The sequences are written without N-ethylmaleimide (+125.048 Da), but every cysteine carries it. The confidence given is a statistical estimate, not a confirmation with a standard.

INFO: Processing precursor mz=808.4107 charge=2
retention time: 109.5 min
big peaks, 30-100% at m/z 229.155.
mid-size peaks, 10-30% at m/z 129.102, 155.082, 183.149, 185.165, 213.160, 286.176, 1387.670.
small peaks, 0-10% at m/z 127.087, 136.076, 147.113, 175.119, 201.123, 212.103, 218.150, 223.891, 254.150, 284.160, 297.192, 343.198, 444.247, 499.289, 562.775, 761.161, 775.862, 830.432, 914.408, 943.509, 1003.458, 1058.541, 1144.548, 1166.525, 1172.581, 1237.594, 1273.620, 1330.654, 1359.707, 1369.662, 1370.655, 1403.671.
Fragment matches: internal GP-CO 127.09 | internal GP 155.08 | a2 185.17 | internal LS 201.12 | internal GGP 212.10 | b2 213.16 | y2 229.16 | y3 286.18 | y4 343.20 | y5 444.25 | b8 830.43 | b9 943.51 | b10 1058.54 | y11 1144.55 | b11 1172.58 | b12 1273.62 | b13 1330.65 | b14-H2O 1369.66 | b14-NH3 1370.66 | b14 1387.67 | y14 1403.67
Putative IDs:
#1 VLSTAKDDLDNTGGPI [firm, 99%]
Modifications: none
Theoretical neutral mass: 1614.8101 Da
Intensity explained: 69%
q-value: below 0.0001
Observed mass: 1614.807 Da

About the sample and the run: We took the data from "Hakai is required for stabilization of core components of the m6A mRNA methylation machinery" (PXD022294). The origin of the sample is Drosophila melanogaster. Sample details: strain: S2R+; material: cells; genotype: control knockdown (lacZ dsRNA). Protease for the digest: trypsin. The mass spectrometer used was Q Exactive Plus, with HCD as the fragmentation method.